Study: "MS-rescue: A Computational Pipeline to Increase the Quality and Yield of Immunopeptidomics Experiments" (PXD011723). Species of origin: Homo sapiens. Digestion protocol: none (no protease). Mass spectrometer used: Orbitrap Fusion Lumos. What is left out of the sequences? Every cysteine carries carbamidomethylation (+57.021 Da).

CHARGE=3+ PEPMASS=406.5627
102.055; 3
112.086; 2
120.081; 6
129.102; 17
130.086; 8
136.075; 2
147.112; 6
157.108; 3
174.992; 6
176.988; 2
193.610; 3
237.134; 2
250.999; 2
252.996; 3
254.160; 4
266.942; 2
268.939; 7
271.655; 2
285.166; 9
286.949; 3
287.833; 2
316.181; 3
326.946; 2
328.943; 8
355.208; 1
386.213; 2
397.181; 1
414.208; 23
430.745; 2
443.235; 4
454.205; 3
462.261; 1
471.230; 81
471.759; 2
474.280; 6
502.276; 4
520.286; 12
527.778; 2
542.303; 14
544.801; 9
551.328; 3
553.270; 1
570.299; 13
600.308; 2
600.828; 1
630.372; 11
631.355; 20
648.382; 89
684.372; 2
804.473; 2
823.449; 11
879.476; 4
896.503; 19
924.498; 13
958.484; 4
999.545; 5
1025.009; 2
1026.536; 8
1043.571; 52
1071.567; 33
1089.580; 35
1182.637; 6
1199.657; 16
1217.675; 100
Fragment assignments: 147.112 (y1 +K); 551.328 (y4 +RTF); 648.382 (y5 +P); 804.473 (y7 +GV); 285.166 (b2 +RQ); 414.208 (b3 +E); 471.230 (b4 +G); 570.299 (b5 +V); 823.449 (b7 +PR); 924.498 (b8 +T); 1071.567 (b9 +F); 129.102 (y1-H2O); 130.086 (y1-NH3); 630.372 (y5-H2O); 631.355 (y5-NH3); 316.181 (y5-NH3++); 397.181 (b3-NH3); 454.205 (b4-NH3); 553.270 (b5-NH3); 527.778 (b9-NH3++); 386.213 (a3); 443.235 (a4); 542.303 (a5); 896.503 (a8); 1043.571 (a9); 1217.675 (precursor); 254.160 (int. PR); 355.208 (int. PRT); 502.276 (int. PRTF); 102.055 (immonium E); 112.086 (immonium R-NH3); 120.081 (immonium F)
Likeliest peptide: RQEGVPRTFK (prob. 0.99)
PTMs: none
Elemental formula: C53H88N18O15
Theoretical neutral mass: 1216.6677 Da
Error: -1.1 ppm
Matched intensity: 77%
Bonds covered: 8 of 9
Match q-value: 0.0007